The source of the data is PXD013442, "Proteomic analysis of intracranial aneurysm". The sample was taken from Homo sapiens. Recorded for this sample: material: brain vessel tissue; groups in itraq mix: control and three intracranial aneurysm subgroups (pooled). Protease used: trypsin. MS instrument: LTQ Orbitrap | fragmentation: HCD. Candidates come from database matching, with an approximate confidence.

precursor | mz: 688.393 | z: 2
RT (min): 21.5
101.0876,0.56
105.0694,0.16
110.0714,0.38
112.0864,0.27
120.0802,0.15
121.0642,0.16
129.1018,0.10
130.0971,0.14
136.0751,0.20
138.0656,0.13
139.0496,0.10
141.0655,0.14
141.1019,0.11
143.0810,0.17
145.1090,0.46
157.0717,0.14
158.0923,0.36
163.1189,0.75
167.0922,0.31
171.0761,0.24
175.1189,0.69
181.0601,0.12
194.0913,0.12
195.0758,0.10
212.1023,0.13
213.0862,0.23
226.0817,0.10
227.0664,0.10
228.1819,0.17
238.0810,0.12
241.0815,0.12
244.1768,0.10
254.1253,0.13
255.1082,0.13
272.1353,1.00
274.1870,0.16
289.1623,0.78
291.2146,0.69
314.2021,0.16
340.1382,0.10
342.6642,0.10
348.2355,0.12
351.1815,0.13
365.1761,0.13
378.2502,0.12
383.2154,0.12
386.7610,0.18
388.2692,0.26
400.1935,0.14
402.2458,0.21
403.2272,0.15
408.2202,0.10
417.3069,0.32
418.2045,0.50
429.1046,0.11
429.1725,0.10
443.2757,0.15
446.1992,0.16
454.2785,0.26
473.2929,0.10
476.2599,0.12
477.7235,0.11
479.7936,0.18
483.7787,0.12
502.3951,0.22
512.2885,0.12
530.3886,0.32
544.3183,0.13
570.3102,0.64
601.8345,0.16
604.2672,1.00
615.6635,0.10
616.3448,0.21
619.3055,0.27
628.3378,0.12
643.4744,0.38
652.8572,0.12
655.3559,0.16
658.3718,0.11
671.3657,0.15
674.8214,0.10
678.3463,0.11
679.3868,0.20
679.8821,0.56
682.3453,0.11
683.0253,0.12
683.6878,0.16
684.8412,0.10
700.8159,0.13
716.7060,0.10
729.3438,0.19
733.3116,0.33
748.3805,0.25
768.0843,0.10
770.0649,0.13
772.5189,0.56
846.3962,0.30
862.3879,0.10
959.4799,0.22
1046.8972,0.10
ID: [iTRAQ4plex]-K[iTRAQ4plex]LLEGEENR
Posterior probability: 99%
Backbone bonds with an ion: 7 of 8
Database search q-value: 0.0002
Protein: Glial fibrillary acidic protein (GFAP, P14136)
Position in protein: 368-376
Observed mass: 1374.771 Da
Order not fixed by the main ion series: G5-E6
Peak assignments: 112.0864 -> imm R-NH3, 145.1090 -> intact tag, 158.0923 -> y1-NH3, 175.1189 -> y1, 272.1353 -> y2-NH3, 289.1623 -> y2, 378.2502 -> b4-NH3 2+, 386.7610 -> b4 2+, 400.1935 -> y3-H2O, 417.3069 -> b1, 418.2045 -> y3, 479.7936 -> b6 2+, 502.3951 -> a2, 530.3886 -> b2, 544.3183 -> b7 2+, 604.2672 -> y5, 643.4744 -> b3, 679.3868 -> p-H2O 2+, 679.8821 -> p-NH3 2+, 733.3116 -> y6, 772.5189 -> b4, 846.3962 -> y7, 959.4799 -> y8